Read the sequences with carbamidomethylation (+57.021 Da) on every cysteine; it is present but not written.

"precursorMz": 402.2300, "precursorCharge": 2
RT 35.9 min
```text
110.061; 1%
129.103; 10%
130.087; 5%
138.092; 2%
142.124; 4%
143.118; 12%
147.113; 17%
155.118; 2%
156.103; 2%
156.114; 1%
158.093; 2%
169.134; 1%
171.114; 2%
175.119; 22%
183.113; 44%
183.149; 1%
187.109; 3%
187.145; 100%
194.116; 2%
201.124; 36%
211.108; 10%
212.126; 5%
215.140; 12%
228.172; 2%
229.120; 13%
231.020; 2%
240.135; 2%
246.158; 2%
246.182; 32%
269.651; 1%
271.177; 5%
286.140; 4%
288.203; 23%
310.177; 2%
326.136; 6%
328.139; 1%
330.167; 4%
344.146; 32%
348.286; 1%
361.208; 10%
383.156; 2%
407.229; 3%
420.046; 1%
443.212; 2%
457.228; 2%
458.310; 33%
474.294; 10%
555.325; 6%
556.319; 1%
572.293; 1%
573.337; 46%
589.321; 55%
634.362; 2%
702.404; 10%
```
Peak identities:
  129.10 y1-18
  130.09 y1-17
  147.11 y1
  187.15 a2
  201.12 internal LD-28
  215.14 b2
  228.17 y2-18
  229.12 internal LD
  246.18 y2
  330.17 b3
  344.15 internal DIN(+0.98)
  361.21 y3
  443.21 internal DIN(+0.98)V
  457.23 internal LDIN(+0.98)
  474.29 y4
  572.29 y5-17
  589.32 y5
  702.40 y6
ID: TLDIN(+0.98)VK
Probability: 0.99
Modified residues: deamidation on N5
Formula: C35H62N8O13
Error: +2.3 ppm
Intensity explained: 57%
Bond coverage: 6 of 6

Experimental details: Sample source (organism): Homo sapiens. Digestion was done with trypsin. Fragmentation: HCD.